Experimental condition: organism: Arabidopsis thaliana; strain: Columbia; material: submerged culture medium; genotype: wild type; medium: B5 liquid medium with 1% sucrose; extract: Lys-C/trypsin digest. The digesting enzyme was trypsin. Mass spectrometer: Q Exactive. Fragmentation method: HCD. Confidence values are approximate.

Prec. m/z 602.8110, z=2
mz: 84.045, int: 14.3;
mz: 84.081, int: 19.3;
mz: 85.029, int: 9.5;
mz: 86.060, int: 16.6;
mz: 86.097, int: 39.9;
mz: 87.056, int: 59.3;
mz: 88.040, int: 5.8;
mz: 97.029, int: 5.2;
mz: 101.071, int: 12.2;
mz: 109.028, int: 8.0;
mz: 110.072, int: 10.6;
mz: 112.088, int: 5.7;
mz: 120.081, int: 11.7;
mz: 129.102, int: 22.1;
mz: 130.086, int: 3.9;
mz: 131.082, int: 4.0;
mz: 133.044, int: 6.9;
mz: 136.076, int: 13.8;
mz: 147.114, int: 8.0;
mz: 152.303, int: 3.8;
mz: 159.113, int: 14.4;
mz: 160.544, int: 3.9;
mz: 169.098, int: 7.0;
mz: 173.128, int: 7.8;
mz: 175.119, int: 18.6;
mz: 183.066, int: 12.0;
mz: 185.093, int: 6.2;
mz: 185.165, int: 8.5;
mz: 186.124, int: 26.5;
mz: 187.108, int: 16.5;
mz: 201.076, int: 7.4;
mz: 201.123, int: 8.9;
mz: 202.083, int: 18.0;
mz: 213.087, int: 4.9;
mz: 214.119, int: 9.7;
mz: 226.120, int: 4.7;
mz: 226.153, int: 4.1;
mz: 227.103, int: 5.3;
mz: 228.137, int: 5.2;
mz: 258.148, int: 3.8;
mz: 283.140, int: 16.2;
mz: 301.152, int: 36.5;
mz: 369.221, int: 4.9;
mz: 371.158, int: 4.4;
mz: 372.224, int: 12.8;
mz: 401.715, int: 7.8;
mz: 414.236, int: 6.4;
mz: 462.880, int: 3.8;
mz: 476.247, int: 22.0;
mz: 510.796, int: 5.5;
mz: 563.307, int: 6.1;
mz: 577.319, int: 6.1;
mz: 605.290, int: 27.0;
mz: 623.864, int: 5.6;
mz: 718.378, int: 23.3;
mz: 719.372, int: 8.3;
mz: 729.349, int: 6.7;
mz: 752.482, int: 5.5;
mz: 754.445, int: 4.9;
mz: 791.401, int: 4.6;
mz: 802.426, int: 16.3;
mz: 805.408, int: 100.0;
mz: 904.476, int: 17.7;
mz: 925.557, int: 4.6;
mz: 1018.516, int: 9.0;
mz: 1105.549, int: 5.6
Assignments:
175.119  y1
476.247  y4
605.290  y5
718.378  y6
805.408  y7
904.476  y8
1018.516  y9
1105.549  y10
187.108  b2
301.152  b3
169.098  b2-H2O
283.140  b3-H2O
159.113  a2
173.128  internal SL-CO
186.124  internal NV-CO
201.123  internal SL
202.083  internal SN
214.119  internal NV
414.236  internal NVSL
84.045  imm E-H2O
86.097  imm L/I
87.056  imm N
112.088  imm R-NH3
Candidates, best first:
1. VSNVSLEATER - confident
Formula: C49H85N15O20; Error: -1.7 ppm; Cleavages seen: 8 of 10; Observed mass: 1203.607 Da; Order not shown by the fragments: A8-E10